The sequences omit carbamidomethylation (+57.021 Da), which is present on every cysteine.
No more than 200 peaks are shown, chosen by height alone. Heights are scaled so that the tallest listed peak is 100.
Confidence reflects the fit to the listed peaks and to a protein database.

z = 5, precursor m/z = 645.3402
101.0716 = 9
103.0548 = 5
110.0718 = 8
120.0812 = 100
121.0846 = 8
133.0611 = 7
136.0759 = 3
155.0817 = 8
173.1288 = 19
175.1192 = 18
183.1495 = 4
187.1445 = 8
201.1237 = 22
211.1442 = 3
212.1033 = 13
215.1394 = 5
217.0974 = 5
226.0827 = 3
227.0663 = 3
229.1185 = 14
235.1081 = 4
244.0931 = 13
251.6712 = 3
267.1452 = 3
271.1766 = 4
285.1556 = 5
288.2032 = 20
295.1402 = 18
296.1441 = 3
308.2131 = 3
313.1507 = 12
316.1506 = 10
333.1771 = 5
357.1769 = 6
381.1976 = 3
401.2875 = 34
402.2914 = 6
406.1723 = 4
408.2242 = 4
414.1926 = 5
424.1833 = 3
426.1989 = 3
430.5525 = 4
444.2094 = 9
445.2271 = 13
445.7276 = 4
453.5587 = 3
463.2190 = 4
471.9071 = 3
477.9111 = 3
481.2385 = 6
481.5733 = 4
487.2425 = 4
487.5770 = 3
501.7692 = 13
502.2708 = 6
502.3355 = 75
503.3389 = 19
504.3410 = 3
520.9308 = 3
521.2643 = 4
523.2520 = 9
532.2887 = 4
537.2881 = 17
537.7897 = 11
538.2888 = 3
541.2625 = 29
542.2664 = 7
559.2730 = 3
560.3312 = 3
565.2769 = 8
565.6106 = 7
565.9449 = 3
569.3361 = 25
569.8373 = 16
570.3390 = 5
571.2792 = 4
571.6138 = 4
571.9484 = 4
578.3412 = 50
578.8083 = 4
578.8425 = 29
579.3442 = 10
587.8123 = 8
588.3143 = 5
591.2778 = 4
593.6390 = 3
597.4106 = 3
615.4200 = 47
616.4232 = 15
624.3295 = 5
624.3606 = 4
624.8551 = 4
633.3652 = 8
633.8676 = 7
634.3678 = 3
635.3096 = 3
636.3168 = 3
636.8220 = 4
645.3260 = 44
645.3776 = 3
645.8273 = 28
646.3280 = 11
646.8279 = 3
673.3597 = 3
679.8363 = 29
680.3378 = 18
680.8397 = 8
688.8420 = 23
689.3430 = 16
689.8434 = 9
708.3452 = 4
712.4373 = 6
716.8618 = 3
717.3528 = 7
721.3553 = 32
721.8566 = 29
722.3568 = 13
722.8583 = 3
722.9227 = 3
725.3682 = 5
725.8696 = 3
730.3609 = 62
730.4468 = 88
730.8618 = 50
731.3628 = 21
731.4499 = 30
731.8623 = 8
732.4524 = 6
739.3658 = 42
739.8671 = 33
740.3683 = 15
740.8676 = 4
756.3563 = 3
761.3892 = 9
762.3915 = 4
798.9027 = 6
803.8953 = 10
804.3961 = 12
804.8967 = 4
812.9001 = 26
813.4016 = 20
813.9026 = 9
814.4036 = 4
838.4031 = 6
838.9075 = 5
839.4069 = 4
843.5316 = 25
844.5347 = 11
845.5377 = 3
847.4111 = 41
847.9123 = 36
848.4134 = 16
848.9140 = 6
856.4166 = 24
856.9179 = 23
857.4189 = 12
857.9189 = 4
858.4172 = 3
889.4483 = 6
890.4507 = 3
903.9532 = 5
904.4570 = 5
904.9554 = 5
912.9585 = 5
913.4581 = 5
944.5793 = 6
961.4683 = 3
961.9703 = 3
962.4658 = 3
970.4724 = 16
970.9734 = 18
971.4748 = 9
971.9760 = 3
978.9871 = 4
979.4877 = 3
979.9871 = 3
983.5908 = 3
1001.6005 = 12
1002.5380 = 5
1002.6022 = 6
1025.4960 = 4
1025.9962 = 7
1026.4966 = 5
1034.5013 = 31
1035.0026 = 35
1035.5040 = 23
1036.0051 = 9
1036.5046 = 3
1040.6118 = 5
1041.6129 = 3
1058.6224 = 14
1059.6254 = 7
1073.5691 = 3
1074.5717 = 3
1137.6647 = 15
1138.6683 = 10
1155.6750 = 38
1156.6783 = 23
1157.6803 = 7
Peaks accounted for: {"101.0716": "immonium Q", "110.0718": "immonium H", "120.0812": "immonium F", "121.0846": "immonium F M+1", "155.0817": "internal-PG", "173.1288": "internal-SL-CO", "175.1192": "y1", "183.1495": "internal-PL-CO", "187.1445": "internal-TL-CO", "201.1237": "internal-SL", "211.1442": "internal-PL", "212.1033": "internal-PGG", "215.1394": "internal-TL", "217.0974": "internal-FS-H2O", "229.1185": "internal-LD", "235.1081": "internal-FS", "244.0931": "internal-DQ", "251.6712": "y4(2+)", "271.1766": "y2-NH3", "288.2032": "y2", "308.2131": "y5(2+)", "313.1507": "internal-PGGT", "316.1506": "internal-SLD", "357.1769": "internal-LDQ", "381.1976": "b6(2+)", "401.2875": "y3", "402.2914": "y3 M+1", "414.1926": "b3", "430.5525": "b11(3+)", "444.2094": "internal-SLDQ", "445.2271": "b7(2+)", "445.7276": "b7(2+) M+1", "463.2190": "internal-FSLD", "501.7692": "b8(2+)", "502.2708": "b8(2+) M+1", "502.3355": "y4", "503.3389": "y4 M+1", "504.3410": "y4 M+2", "537.2881": "b9(2+)", "537.7897": "b9(2+) M+1", "538.2888": "b9(2+) M+2", "541.2625": "internal-PGGTLD", "542.2664": "internal-PGGTLD M+1", "569.3361": "y11-H2O(2+)", "569.8373": "y11-H2O(2+) M+1", "570.3390": "y11-H2O(2+) M+2", "571.2792": "b15(3+)", "571.6138": "b15(3+) M+1", "571.9484": "b15(3+) M+2", "578.3412": "y11(2+)", "578.8083": "b10-H2O(2+)", "578.8425": "y11(2+) M+1", "579.3442": "y11(2+) M+2", "587.8123": "b10(2+)", "588.3143": "b10(2+) M+1", "597.4106": "y5-H2O", "615.4200": "y5", "616.4232": "y5 M+1", "624.3295": "b5", "633.3652": "y12-H2O(2+)", "633.8676": "y12-H2O(2+) M+1", "634.3678": "y12-H2O(2+) M+2", "636.3168": "b11-H2O(2+)", "636.8220": "b11-H2O(2+) M+1", "679.8363": "b12-H2O(2+)", "680.3378": "b12-H2O(2+) M+1", "680.8397": "b12-H2O(2+) M+2", "688.8420": "b12(2+)", "689.3430": "b12(2+) M+1", "689.8434": "b12(2+) M+2", "712.4373": "y6-H2O", "730.3609": "b13-H2O(2+)", "730.4468": "y6", "730.8618": "b13-H2O(2+) M+1", "731.3628": "b13-H2O(2+) M+2", "731.4499": "y6 M+1", "731.8623": "b13-H2O(2+) M+3", "732.4524": "y6 M+2", "739.3658": "b13(2+)", "739.8671": "b13(2+) M+1", "740.3683": "b13(2+) M+2", "740.8676": "b13(2+) M+3", "761.3892": "b6", "762.3915": "b6 M+1", "803.8953": "b14-H2O(2+)", "804.3961": "b14-H2O(2+) M+1", "804.8967": "b14-H2O(2+) M+2", "812.9001": "b14(2+)", "813.4016": "b14(2+) M+1", "813.9026": "b14(2+) M+2", "814.4036": "b14(2+) M+3", "843.5316": "y7", "844.5347": "y7 M+1", "845.5377": "y7 M+2", "847.4111": "b15-H2O(2+)", "847.9123": "b15-H2O(2+) M+1", "848.4134": "b15-H2O(2+) M+2", "848.9140": "b15-H2O(2+) M+3", "856.4166": "b15(2+)", "856.9179": "b15(2+) M+1", "857.4189": "b15(2+) M+2", "857.9189": "b15(2+) M+3", "889.4483": "b7", "890.4507": "b7 M+1", "903.9532": "b16-H2O(2+)", "904.4570": "b16-H2O(2+) M+1", "904.9554": "b16-H2O(2+) M+2", "912.9585": "b16(2+)", "913.4581": "b16(2+) M+1", "944.5793": "y8", "961.4683": "b17-H2O(2+)", "961.9703": "b17-H2O(2+) M+1", "962.4658": "b17-H2O(2+) M+2", "970.4724": "b17(2+)", "970.9734": "b17(2+) M+1", "971.4748": "b17(2+) M+2", "971.9760": "b17(2+) M+3", "983.5908": "y9-H2O", "1001.6005": "y9", "1002.5380": "b8", "1002.6022": "y9 M+1", "1025.4960": "b18-H2O(2+)", "1025.9962": "b18-NH3(2+)", "1026.4966": "b18-NH3(2+) M+1", "1034.5013": "b18(2+)", "1035.0026": "b18(2+) M+1", "1035.5040": "b18(2+) M+2", "1036.0051": "b18(2+) M+3", "1040.6118": "y10-H2O", "1041.6129": "y10-H2O M+1", "1058.6224": "y10", "1059.6254": "y10 M+1", "1073.5691": "b9", "1074.5717": "b9 M+1", "1137.6647": "y11-H2O", "1138.6683": "y11-H2O M+1", "1155.6750": "y11", "1156.6783": "y11 M+1", "1157.6803": "y11 M+2"}
Sequences that fit:
- PCRPLHQLATDSTFSLDQPGGTLDLTLIR | 0.99
Modifications: only the fixed ones
Formula: C140H228N40O45S
Precursor mass error: +4.4 ppm
Bonds covered: 25 of 28
Neutral mass: 3221.665 Da
Order not fixed by the main ion series: P1-R3, P4-L5

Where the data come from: Source species: Homo sapiens. Ion dissociation was performed by HCD.